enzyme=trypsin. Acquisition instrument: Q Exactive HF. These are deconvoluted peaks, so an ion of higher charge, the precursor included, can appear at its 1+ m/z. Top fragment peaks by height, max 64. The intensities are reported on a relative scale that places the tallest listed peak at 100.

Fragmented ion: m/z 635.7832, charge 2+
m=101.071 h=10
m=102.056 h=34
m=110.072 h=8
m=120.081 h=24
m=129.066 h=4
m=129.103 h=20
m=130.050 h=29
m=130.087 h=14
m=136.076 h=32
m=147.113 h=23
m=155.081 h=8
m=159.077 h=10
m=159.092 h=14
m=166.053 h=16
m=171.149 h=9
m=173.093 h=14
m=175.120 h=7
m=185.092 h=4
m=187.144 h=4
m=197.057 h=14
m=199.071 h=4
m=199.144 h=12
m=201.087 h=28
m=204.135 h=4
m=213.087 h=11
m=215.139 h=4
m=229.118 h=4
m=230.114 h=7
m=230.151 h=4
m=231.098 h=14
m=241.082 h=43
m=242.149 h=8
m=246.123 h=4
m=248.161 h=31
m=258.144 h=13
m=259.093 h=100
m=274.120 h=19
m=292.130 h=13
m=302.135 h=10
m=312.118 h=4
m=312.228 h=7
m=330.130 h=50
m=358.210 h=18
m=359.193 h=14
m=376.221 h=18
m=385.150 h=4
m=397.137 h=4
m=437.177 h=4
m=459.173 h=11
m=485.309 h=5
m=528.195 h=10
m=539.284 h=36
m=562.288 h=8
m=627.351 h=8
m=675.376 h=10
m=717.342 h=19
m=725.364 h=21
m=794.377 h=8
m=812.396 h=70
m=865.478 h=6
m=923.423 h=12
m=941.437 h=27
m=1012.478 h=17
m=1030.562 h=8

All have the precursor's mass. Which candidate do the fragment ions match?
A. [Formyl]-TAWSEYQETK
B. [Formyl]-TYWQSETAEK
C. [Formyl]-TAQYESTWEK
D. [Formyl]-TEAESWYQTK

Which one? D, [Formyl]-TEAESWYQTK.

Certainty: 0.90
Fragment annotation:
147.11 y1+
248.16 y2+
376.22 y3+
539.28 y4+
725.36 y5+
812.40 y6+
941.44 y7+
1012.48 y8+
130.05 b1+
259.09 b2+
330.13 b3+
459.17 b4+
129.10 y1-H2O+
130.09 y1-NH3+
230.15 y2-H2O+
358.21 y3-H2O+
359.19 y3-NH3+
794.38 y6-H2O+
923.42 y7-H2O+
241.08 b2-H2O+
312.12 b3-H2O+
528.20 b5-H2O+
102.06 a1+
231.10 a2+
302.14 a3+
173.09 int(EA-CO)
201.09 int(EA)
230.11 int(QT)
246.12 int(SW-CO)
274.12 int(SW)
292.13 int(YQ)
101.07 imm(Q)
136.08 imm(Y)
159.09 imm(W)